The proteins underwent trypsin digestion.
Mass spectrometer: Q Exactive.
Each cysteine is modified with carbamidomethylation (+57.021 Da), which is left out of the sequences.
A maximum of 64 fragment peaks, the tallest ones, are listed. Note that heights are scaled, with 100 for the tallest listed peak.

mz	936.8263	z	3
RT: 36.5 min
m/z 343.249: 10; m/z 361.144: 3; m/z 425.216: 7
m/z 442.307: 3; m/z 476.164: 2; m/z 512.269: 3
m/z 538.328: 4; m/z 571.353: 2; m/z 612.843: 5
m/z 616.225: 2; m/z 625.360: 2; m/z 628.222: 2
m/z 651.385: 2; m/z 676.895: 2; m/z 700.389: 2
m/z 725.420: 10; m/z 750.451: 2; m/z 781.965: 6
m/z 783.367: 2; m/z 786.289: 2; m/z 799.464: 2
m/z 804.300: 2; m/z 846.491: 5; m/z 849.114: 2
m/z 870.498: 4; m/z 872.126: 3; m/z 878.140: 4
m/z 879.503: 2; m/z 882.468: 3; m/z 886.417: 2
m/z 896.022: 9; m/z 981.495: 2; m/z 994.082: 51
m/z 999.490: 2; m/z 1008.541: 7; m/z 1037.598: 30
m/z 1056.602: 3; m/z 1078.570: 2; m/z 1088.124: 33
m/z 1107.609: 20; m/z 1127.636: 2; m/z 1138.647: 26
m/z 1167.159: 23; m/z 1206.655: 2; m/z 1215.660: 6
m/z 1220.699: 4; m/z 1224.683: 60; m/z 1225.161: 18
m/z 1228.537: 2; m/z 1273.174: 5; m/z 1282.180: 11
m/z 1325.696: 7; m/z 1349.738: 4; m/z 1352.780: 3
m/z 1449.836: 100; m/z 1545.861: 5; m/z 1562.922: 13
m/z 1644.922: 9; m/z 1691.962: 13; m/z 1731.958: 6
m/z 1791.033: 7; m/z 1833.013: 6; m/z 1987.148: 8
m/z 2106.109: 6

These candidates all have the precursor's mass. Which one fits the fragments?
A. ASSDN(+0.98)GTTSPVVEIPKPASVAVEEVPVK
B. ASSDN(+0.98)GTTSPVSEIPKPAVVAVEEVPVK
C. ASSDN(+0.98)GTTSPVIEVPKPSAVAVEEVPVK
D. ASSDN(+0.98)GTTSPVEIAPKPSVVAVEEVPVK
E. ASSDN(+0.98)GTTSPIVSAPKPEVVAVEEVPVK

ASSDN(+0.98)GTTSPVVEIPKPASVAVEEVPVK, listed as A.

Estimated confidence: 98%
Peak annotations: {"y4": 442.307, "y5": 571.353, "y6": 700.389, "y7": 799.464, "y8": 870.498, "y10": 1056.602, "y11": 1127.636, "y12": 1224.683, "y12 2+": 612.843, "y13": 1352.780, "y13 2+": 676.895, "y14": 1449.836, "y14 2+": 725.420, "y15": 1562.922, "y15 2+": 781.965, "y16": 1691.962, "y16 2+": 846.491, "y17": 1791.033, "y17 2+": 896.022, "y19": 1987.148, "y19 2+": 994.082, "y20 2+": 1037.598, "y21 2+": 1088.124, "y22 2+": 1138.647, "y23 2+": 1167.159, "y25 2+": 1282.180, "y26 2+": 1325.696, "b5": 476.164, "y24-H2O 2+": 1215.660, "y25-H2O 2+": 1273.174, "b7-H2O": 616.225, "b9-H2O": 804.300, "b13-H2O": 1228.537, "int PVVEI": 538.328}